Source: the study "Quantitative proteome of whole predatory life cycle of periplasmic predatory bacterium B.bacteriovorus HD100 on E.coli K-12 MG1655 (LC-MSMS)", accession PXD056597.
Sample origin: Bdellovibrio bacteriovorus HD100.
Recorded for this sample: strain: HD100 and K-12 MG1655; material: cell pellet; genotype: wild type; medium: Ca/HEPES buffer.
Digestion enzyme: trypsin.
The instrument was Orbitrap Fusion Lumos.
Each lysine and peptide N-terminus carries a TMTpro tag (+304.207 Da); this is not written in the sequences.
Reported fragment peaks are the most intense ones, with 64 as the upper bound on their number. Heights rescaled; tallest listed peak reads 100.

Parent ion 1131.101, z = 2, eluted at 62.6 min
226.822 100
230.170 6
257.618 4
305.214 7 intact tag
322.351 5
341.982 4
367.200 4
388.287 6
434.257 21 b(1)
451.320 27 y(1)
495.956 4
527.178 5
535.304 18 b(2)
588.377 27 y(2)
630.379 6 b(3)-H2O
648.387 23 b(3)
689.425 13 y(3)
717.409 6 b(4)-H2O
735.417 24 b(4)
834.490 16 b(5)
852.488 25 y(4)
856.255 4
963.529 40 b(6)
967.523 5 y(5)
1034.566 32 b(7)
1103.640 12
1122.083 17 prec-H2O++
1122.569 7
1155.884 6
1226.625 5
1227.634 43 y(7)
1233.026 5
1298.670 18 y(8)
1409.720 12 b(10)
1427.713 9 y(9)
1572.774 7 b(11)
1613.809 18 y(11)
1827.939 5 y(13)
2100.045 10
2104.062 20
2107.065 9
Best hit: ETISVEAPYDYTHK (prob. 99%)
Mods: only the fixed ones | Elemental formula: C90[13C]14H159N19[15N]4O32 | Explained intensity: 66% | Bond coverage: 12 of 13 | Protein: Elongation factor G 2 (fusA2, Q6MP77) | Organism: Bdellovibrio bacteriovorus | Precursor neutral mass: 2260.187 Da | Order not shown by the fragments: P8-Y9